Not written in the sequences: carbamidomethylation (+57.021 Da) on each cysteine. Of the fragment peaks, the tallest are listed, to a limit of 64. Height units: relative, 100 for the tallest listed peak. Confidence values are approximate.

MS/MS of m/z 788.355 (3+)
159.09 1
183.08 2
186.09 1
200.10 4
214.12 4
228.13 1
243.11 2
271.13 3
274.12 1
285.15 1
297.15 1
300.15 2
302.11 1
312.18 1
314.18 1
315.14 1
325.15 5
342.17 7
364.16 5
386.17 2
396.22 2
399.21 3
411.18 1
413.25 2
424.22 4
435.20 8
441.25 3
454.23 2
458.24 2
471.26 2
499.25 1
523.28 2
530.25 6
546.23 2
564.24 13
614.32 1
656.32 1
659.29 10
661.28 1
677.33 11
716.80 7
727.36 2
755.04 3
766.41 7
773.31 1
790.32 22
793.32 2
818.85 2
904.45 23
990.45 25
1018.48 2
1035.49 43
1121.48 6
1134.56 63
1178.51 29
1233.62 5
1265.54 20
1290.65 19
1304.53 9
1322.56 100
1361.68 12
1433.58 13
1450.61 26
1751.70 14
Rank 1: AQADLIDWQGSGMSIMEMSHR [secure]
Modified residues: none; Molecular formula: C98H155N29O33S3; Share of listed intensity explained: 54%; Bond coverage: 16 of 20; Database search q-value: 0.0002; Source protein: Phosphoserine aminotransferase (PPAR00522_LOCUS22059, A0A7S0VRF6); Location: 56-76
Annotation: 159.09: Imm-W, 183.08: b2-NH3, 186.09: internal-QG, 200.10: b2, 274.12: internal-DW-CO, 300.15: internal-ADL, 302.11: internal-DW, 312.18: y2, 386.17: b4, 399.21: y3, 471.26: a5, 499.25: b5, 530.25: y4, 659.29: y5, 716.80: y13-H2O 2+, 727.36: b7, 773.31: y6-NH3, 790.32: y6, 818.85: y14 2+, 990.45: y8, 1121.48: y9, 1178.51: y10, 1265.54: y11, 1304.53: y12-H2O, 1322.56: y12, 1433.58: y13-NH3, 1450.61: y13, 1751.70: y15
Probable second peptide in the scan: VNAGVVMNLIEACGK/2 at m/z 787.90, with 214.12: b2, 285.15: b3, 342.17: b4, 364.16: y3, 435.20: y4, 441.25: b5, 564.24: y5, 677.33: y6, 1035.49: y9, 1134.56: y10, 1290.65: y12, 1361.68: y13

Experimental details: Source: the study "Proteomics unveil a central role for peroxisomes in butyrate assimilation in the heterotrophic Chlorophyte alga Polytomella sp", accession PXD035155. This one is from Polytomella sp. SAG 198.80. Experimental condition: strain: SAG 198.80; material: cells; medium: HBP medium with butyrate (1 gC/L); time: exponential growth phase. The proteins had been digested by trypsin. Run on Q Exactive HF.